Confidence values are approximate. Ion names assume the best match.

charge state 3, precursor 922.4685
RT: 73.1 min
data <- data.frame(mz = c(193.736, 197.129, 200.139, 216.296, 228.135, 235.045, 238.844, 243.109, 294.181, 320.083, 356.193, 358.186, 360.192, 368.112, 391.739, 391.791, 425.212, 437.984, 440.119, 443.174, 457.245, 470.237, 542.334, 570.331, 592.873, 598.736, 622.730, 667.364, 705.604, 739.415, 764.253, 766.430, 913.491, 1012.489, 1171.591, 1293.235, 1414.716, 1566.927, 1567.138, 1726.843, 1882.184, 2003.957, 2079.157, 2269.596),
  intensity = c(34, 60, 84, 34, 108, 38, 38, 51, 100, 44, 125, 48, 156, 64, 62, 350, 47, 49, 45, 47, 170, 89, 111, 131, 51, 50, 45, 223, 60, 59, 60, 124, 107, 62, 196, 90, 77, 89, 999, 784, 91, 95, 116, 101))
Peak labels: 667.36 (y5), 766.43 (y6 +V), 1171.59 (y9 +EEF), 1726.84 (y14), 228.14 (b2 +[+57.0215]-LG), 356.19 (b3 +Q), 470.24 (b4 +N), 200.14 (a2), 294.18 (int PPV), 360.19 (int PVY), 443.17 (int PSEE), 457.25 (int PPVY), 570.33 (int PPVYL)
Sequences that fit:
1. [+57.0215]-LGQNPPVYLPSEEIEEFVHQNIR - 40%
Measured neutral mass: 2764.384 Da

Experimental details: Sample organism: Schistosoma mansoni. The sample: material: esophageal fragment; time: adult, 45 days after mouse infection. The proteins were cleaved with trypsin.